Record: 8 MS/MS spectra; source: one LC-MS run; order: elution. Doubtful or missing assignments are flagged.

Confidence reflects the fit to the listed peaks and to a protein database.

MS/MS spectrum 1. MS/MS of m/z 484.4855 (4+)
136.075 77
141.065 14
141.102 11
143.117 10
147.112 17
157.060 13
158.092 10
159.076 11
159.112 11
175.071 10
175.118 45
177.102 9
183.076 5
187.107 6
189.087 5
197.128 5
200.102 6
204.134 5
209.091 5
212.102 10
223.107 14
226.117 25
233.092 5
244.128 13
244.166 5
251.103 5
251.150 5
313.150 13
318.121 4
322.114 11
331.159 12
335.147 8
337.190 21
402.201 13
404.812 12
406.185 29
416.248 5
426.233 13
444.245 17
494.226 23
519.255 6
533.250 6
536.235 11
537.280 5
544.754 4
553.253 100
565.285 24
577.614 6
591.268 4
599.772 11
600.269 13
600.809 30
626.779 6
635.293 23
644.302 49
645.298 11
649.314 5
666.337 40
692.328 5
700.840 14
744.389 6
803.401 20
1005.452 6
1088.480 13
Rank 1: (cam)-VSDKIAQMSDHIFAC(cam)R - 70%
Peak labels:
y1-NH3: 158.092
y1: 175.118
int. AQ: 200.102
b2-H2O: 226.117
b2: 244.128
int. HI: 251.150
y2-NH3: 318.121
a3: 331.159
y2: 335.147
y6^2: 402.201
y3: 406.185
int. SDKI: 444.245
y8-H2O^2: 494.226
y4: 553.253
b11-NH3^2: 626.779
b11^2: 635.293
y5-NH3: 649.314
y5: 666.337
y6: 803.401
y8: 1005.452

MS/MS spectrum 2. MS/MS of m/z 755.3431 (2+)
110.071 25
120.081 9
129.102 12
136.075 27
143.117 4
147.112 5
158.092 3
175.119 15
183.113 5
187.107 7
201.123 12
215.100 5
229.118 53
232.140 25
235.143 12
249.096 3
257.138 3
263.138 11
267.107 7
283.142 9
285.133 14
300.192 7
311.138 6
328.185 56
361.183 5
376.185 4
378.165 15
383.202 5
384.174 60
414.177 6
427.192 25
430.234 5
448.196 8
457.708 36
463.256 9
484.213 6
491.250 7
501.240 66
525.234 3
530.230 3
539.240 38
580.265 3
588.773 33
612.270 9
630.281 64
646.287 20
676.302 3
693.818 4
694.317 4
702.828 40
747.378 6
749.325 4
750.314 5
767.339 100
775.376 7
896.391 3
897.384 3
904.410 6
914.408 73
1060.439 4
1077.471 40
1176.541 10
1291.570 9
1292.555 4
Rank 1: IDVYFHEGM(cam)EGR - 65%; else IDVYFHE(cam)GMEGR - 5%
These differ only in where the modification sits.
Peak labels for the first candidate:
imm H: 110.071
imm F: 120.081
imm Y: 136.075
y1-NH3: 158.092
y1: 175.119
a2: 201.123
b2: 229.118
y2: 232.140
a3: 300.192
b3: 328.185
y3: 361.183
int. DVY: 378.165
int. FHE: 414.177
int. YFH: 448.196
a4: 463.256
b4: 491.250
int. DVYF: 525.234
a6: 747.378
b6: 775.376
b7: 904.410

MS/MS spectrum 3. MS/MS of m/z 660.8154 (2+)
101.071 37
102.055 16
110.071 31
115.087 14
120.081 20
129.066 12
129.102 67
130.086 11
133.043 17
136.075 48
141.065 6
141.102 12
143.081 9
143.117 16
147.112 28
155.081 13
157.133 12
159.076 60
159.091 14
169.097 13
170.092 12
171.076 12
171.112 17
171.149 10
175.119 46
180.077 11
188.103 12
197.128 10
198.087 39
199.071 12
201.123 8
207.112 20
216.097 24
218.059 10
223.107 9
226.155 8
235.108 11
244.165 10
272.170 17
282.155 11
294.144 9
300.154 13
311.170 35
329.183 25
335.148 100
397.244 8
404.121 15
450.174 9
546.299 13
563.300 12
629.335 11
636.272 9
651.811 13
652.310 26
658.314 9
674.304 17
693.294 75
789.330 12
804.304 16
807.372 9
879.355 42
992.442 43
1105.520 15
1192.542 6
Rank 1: QSIIE(cam)GSVDC(cam)R - 90%
Peak labels:
a1: 101.071
imm C(cam): 133.043
y1: 175.119
a2: 188.103
b2-H2O: 198.087
b2-NH3: 199.071
int. SI: 201.123
b2: 216.097
int. IE(cam): 300.154
b3-H2O: 311.170
b3: 329.183
y2: 335.148
y3: 450.174
y5: 636.272
precursor-H2O^2: 651.811
y6: 693.294
y7: 879.355
y8: 992.442
y9: 1105.520
y10: 1192.542

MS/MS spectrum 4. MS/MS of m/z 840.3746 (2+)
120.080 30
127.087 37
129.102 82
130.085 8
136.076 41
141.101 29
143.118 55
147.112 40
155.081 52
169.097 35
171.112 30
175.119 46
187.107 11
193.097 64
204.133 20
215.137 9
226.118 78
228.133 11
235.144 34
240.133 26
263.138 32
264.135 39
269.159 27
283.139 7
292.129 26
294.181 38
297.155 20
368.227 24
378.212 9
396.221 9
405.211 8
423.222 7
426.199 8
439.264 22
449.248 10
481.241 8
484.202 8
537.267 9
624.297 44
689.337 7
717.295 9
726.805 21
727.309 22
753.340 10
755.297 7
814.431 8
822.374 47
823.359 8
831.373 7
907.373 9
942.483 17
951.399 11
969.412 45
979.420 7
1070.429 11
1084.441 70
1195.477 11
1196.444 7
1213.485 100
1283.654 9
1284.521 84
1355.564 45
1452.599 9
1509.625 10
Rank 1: GLGPAAEDESESNEFK - 75%
Peak labels:
imm F: 120.080
int. GP-CO: 127.087
y1-H2O: 129.102
y1-NH3: 130.085
int. PA-CO: 141.101
a2: 143.118
y1: 147.112
int. GP: 155.081
int. PA: 169.097
b2: 171.112
int. GPA: 226.118
b3: 228.133
int. PAA: 240.133
y2: 294.181
int. GPAA: 297.155
a5: 368.227
b5-H2O: 378.212
b5: 396.221
y3-H2O: 405.211
y3: 423.222
b6-H2O: 449.248
int. PAAED: 484.202
y4: 537.267
y5: 624.297
y13^2: 726.805
y13^2 isotope: 727.309
y6: 753.340
precursor-H2O^2: 831.373
y8-H2O: 951.399
y8: 969.412
y9: 1084.441
y10-H2O: 1195.477
y10-NH3: 1196.444
y10: 1213.485
y11: 1284.521
y12: 1355.564
y13: 1452.599
y14: 1509.625

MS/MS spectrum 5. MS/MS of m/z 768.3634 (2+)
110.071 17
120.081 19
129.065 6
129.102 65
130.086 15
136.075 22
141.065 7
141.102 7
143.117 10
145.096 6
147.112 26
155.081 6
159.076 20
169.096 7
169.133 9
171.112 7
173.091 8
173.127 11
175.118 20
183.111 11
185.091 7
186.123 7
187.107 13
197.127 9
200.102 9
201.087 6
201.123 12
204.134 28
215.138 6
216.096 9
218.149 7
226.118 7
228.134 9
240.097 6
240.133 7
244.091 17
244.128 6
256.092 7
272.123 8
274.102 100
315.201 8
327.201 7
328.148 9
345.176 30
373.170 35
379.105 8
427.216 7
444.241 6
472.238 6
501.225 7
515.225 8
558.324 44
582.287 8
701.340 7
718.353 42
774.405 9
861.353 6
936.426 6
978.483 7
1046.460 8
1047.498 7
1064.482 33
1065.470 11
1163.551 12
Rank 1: TGDVVGAW(diox)C(cam)PSGIGK - 90%
Peak labels:
int. GA: 129.065
y1-H2O: 129.102
y1-NH3: 130.086
b2-H2O: 141.065
int. GI-CO: 143.117
y1: 147.112
b2: 159.076
int. GI: 171.112
int. PS: 185.091
y2-H2O: 186.123
y2-NH3: 187.107
y2: 204.134
int. VGA: 228.134
b3-H2O: 256.092
int. GDV: 272.123
b3: 274.102
int. VVGA: 327.201
a4: 345.176
b4: 373.170
int. W(diox)C(cam): 379.105
y5-NH3: 444.241
b5: 472.238
y6: 558.324
y7: 718.353
y8: 936.426
y10-H2O: 1046.460
y10: 1064.482
y11: 1163.551

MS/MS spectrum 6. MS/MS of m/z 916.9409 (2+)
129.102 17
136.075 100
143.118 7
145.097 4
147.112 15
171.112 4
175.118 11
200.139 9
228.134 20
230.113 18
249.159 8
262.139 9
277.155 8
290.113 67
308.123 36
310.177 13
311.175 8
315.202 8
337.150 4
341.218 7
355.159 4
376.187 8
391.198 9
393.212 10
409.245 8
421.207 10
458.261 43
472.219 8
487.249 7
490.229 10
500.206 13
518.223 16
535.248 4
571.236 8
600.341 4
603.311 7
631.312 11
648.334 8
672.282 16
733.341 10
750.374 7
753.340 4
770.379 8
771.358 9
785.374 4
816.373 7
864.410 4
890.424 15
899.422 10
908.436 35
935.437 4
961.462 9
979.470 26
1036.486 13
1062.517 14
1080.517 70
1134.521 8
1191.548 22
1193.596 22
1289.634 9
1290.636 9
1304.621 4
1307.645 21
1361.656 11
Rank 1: TAGLEGLGGSTSSDAAPVDK - 80%
Peak labels:
y1-H2O: 129.102
a2: 145.097
y1: 147.112
b3: 230.113
y2: 262.139
y4: 458.261
y6: 600.341
y8-NH3: 785.374
precursor-NH3^2: 908.436
y12: 1134.521
y13: 1191.548
b15: 1304.621
y15: 1361.656

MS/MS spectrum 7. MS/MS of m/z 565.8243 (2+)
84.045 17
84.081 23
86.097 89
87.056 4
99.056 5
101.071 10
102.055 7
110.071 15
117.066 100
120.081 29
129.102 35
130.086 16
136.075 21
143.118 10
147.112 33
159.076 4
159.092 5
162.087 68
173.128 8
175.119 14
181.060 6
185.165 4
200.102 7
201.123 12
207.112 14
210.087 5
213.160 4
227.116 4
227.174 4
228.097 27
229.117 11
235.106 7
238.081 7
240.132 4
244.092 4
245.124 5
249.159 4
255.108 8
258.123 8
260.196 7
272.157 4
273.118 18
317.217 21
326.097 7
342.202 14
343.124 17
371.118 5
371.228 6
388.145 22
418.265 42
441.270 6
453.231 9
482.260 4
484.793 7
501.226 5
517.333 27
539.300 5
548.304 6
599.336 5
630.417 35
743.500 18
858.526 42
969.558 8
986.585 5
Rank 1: (cam)-SQDILVTGIK - 85%
Peak labels:
imm Q-NH3: 84.045
imm K-NH3: 84.081
imm L/I: 86.097
imm Q: 101.071
a1: 117.066
y1-H2O: 129.102
y1-NH3: 130.086
y1: 147.112
int. TG: 159.076
int. VT-CO: 173.128
int. LV-CO: 185.165
int. VT: 201.123
int. LV: 213.160
int. IL: 227.174
int. DI: 229.117
int. QD: 244.092
a2: 245.124
b2-H2O: 255.108
y2: 260.196
int. TGI: 272.157
b2: 273.118
y3: 317.217
int. DIL: 342.202
b3-NH3: 371.118
int. LVTG: 371.228
b3: 388.145
y4: 418.265
int. DILV: 441.270
y9-H2O^2: 484.793
b4: 501.226
y5: 517.333
y6: 630.417
y7: 743.500
y8: 858.526
y9-NH3: 969.558
y9: 986.585

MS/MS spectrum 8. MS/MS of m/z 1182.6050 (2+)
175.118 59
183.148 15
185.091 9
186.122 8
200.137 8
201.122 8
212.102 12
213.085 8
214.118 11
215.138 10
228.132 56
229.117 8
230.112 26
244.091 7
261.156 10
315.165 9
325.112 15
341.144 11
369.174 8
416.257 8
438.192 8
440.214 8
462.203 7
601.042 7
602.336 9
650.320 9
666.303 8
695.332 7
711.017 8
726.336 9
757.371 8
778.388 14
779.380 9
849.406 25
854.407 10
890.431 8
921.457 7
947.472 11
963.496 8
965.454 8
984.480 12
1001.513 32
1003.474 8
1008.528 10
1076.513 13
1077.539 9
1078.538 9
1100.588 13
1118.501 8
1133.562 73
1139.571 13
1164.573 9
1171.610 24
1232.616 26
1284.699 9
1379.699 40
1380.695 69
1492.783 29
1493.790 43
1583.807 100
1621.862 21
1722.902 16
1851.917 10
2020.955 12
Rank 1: LNVDAETQLFVGNLAQSTTWR as its M+1 isotope - 90%
Peak labels:
y1: 175.118
a2: 200.137
b2: 228.132
y5: 650.320
y6: 778.388
y7: 849.406
b9: 984.480
y10: 1133.562
y11: 1232.616
y12: 1379.699
y12 isotope: 1380.695
y13: 1492.783
y13 isotope: 1493.790

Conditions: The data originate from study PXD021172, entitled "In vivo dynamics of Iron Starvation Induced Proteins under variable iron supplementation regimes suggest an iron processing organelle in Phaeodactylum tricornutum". The sample was taken from Phaeodactylum tricornutum. Conditions of this sample: material: cells. The peptides result from digestion with trypsin. Source instrument: Q Exactive Plus.